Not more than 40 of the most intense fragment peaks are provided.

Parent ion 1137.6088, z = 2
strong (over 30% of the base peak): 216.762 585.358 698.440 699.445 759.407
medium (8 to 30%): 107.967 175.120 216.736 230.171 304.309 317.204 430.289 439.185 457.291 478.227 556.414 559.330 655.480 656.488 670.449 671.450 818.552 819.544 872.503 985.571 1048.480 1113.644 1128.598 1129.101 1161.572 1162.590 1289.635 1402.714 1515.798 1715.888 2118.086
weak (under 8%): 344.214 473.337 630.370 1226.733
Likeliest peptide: [TMT6plex]-SLEAEILQLQEELASSER
Conf.: firm, 99%
Molecular formula: C94[13C]4H165N24[15N]O36; Calculated mass: 2273.1954 Da; Precursor error: +3.4 ppm; Matched intensity: 39%; Source protein: Myosin-10 (Myh10, Q9JLT0); Location: 1684-1701; Observed mass: 2273.203 Da
Marked peaks: 175.120 y1; 478.227 y4; 1048.480 y9; 1161.572 y10; 1289.635 y11; 1402.714 y12; 1515.798 y13; 1715.888 y15; 317.204 b1; 430.289 b2; 559.330 b3; 630.370 b4; 759.407 b5; 872.503 b6; 985.571 b7; 1113.644 b8; 1226.733 b9; 1128.598 parent-H2O²⁺; 1129.101 parent-NH3²⁺; 230.171 tag ion

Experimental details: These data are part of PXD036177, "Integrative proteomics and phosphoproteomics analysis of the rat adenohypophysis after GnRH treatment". The biological material was derived from Rattus norvegicus. Adenohypophysis lysed in 8 M urea, reduced, alkylated, trypsin digested, TMT labelled, high-pH reverse-phase fractionated, IMAC phosphopeptide enrichment; EASY-nLC 1200 nanoLC coupled to Q Exactive HF-X, DDA, MaxQuant. Recorded for this sample: material: adenohypophysis; multiplexed conditions: negative control and GnRH (gonadorelin) treated. Proteolytic enzyme: trypsin. Method used for fragmentation: HCD.